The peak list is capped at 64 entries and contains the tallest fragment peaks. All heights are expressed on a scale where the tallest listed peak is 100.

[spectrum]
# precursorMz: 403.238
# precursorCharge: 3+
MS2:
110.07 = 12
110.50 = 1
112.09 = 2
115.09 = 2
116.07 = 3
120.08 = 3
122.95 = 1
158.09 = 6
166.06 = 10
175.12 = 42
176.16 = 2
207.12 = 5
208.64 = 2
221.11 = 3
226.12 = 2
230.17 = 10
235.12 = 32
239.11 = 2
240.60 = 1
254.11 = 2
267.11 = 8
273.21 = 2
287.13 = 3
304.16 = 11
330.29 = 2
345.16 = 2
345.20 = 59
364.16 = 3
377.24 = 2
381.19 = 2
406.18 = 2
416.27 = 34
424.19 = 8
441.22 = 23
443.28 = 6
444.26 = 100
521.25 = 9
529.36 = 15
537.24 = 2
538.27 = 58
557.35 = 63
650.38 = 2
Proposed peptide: (tmt)-DVLIPHER
Confidence: 0.99
Alternatives: none in contention
Molecular formula: C51[13C]4H91N14[15N]O15
Bonds covered: 7 of 7
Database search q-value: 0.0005
Protein: Macrophage-stimulating protein receptor (MST1R, Q04912)
Matched peaks:
m/z 175.12: y1
m/z 304.16: y2
m/z 441.22: y3
m/z 221.11: y3^2
m/z 538.27: y4
m/z 345.20: b1
m/z 444.26: b2
m/z 557.35: b3
m/z 158.09: y1-NH3
m/z 287.13: y2-NH3
m/z 424.19: y3-NH3
m/z 521.25: y4-NH3
m/z 416.27: a2
m/z 529.36: a3
m/z 207.12: int. PH-CO
m/z 235.12: int. PH
m/z 239.11: int. HE-CO
m/z 267.11: int. HE
m/z 364.16: int. PHE
m/z 110.07: H immonium
m/z 112.09: R-NH3 immonium
m/z 230.17: whole tag

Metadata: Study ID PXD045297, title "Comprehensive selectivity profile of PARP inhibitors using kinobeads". The specimen is from Homo sapiens. Sample conditions: material: lysate mix of HEK293, K-562, HepG2 cells and placenta; method: kinobeads pull-down, TMT labelled. Digestion was done with trypsin.